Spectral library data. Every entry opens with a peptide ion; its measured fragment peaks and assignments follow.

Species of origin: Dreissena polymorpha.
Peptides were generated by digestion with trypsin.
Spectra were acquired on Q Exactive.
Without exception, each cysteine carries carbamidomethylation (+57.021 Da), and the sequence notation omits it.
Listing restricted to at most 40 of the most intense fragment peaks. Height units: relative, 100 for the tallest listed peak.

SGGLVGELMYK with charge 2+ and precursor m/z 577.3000
mz:84.045 int:3.86 = imm E-H2O
mz:84.081 int:14.55 = imm K-NH3
mz:86.097 int:100.00 = imm L/I
mz:101.072 int:3.72
mz:104.053 int:7.97 = imm M
mz:110.072 int:6.33
mz:117.066 int:6.41 = a(2)
mz:120.081 int:23.77
mz:129.102 int:23.99 = y(1)-H2O
mz:130.086 int:7.86 = y(1)-NH3
mz:136.075 int:10.73 = imm Y
mz:143.118 int:18.77 = internal-GL-CO
mz:145.061 int:17.08 = b(2)
mz:147.113 int:15.82 = y(1)
mz:157.061 int:5.43
mz:171.113 int:5.61 = internal-GL
mz:175.119 int:10.61
mz:185.165 int:9.83
mz:187.072 int:4.42 = internal-GE
mz:187.145 int:3.41
mz:202.082 int:51.71 = b(3)
mz:228.135 int:5.18 = internal-GGL
mz:267.117 int:3.43
mz:286.140 int:6.06 = internal-VGE
mz:287.172 int:38.87 = a(4)
mz:292.166 int:4.02 = y(2)-H2O
mz:297.156 int:4.46 = b(4)-H2O
mz:300.155 int:24.28 = internal-GEL
mz:310.176 int:27.64 = y(2)
mz:315.166 int:21.01 = b(4)
mz:386.240 int:5.91
mz:399.225 int:5.90 = internal-LVGE
mz:431.195 int:7.65 = internal-GELM
mz:441.217 int:16.13 = y(3)
mz:554.300 int:10.75 = y(4)
mz:683.346 int:4.07 = y(5)
mz:740.365 int:39.26 = y(6)
mz:753.380 int:4.39
mz:839.432 int:31.71 = y(7)
mz:1009.538 int:3.59 = y(9)
Probability correct: 0.99